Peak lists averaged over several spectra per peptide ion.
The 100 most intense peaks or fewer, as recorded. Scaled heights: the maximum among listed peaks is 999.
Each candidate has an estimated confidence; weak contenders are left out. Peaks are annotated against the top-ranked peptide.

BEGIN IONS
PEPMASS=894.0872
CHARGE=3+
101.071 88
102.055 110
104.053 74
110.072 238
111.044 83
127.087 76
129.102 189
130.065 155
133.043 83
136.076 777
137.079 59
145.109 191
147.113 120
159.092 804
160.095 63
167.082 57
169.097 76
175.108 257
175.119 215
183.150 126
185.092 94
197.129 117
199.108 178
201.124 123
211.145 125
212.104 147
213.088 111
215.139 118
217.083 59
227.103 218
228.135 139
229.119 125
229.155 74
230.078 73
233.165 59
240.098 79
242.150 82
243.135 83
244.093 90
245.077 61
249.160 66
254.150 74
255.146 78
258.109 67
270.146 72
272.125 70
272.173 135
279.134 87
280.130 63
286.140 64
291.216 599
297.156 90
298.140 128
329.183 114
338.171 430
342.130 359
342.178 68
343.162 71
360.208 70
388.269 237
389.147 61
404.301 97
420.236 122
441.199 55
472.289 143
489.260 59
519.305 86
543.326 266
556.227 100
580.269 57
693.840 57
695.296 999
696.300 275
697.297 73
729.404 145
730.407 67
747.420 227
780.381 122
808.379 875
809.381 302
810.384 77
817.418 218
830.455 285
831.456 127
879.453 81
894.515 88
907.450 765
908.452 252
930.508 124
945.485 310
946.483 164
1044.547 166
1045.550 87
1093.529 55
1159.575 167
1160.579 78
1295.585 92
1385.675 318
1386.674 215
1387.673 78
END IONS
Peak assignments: 102.055: E immonium | 133.043: C(cam) immonium | 145.109: cleaved tag | 159.092: W immonium | 160.095: W immonium isotope | 175.119: y1 | 228.135: y4-NH3^2 | 255.146: y2-NH3 | 272.173: y2 | 342.130: internal DPE | 342.178: y3-NH3 | 389.147: internal C(cam)DL | 420.236: b3 | 441.199: internal PEDV | 472.289: y4 | 543.326: y5 | 556.227: internal PEDVD | 580.269: b4 | 695.296: b5 | 696.300: b5 isotope | 697.297: b5 2nd isotope | 729.404: y6 | 730.407: y6 isotope | 780.381: a6 | 808.379: b6 | 809.381: b6 isotope | 810.384: b6 2nd isotope | 830.455: y7 | 831.456: y7 isotope | 879.453: a7 | 907.450: b7 | 908.452: b7 isotope | 945.485: y8 | 946.483: y8 isotope | 1044.547: y9 | 1045.550: y9 isotope | 1093.529: b8 | 1159.575: y10 | 1160.579: y10 isotope | 1295.585: b10 | 1385.675: y12 | 1386.674: y12 isotope | 1387.673: y12 2nd isotope
Proposed sequence: (itraq4)-GAFC(cam)DLVWSDPEDVDTWAISPR
Reliability: 99%
Theoretical neutral mass: 2679.2397 Da
Intensity explained: 55%
Stretches of unproven order: G1-F3, S9-D10, P11-E12, I19-S20

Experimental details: This one is from Plasmodium falciparum. Fragmentation by HCD.